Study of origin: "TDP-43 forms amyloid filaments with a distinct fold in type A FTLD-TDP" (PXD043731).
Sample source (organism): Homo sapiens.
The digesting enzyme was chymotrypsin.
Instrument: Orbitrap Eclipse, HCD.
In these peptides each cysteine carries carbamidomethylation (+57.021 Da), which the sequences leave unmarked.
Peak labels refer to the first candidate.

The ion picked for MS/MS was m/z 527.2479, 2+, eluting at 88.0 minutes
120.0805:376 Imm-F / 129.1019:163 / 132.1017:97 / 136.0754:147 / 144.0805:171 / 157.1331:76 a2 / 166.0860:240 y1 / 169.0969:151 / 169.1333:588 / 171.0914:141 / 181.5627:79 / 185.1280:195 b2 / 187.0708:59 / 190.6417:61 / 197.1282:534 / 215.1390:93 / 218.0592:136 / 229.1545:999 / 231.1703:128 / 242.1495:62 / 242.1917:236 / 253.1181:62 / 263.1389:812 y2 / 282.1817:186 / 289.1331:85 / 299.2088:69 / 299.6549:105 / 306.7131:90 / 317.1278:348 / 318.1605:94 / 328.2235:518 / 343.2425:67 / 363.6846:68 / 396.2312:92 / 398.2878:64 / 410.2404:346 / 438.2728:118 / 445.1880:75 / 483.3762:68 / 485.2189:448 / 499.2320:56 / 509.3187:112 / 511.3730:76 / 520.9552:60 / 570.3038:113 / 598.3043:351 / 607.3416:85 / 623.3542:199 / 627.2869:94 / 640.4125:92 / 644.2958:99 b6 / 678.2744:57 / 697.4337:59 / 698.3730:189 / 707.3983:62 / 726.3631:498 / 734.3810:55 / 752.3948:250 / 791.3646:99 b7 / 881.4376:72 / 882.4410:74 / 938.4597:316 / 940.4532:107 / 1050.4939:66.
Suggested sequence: IAEESNFPF
Confidence: 98%
Modifications: none; Molecular formula: C49H68N10O16; Theoretical neutral mass: 1052.4815 Da; Explained intensity: 16%; Cleavages seen: 4 of 8; Protein: Vesicle-fusing ATPase (NSF, P46459); Position in protein: 556-564; Organism: Homo sapiens; Precursor neutral mass: 1052.481 Da; Termini: one end was not made by the enzyme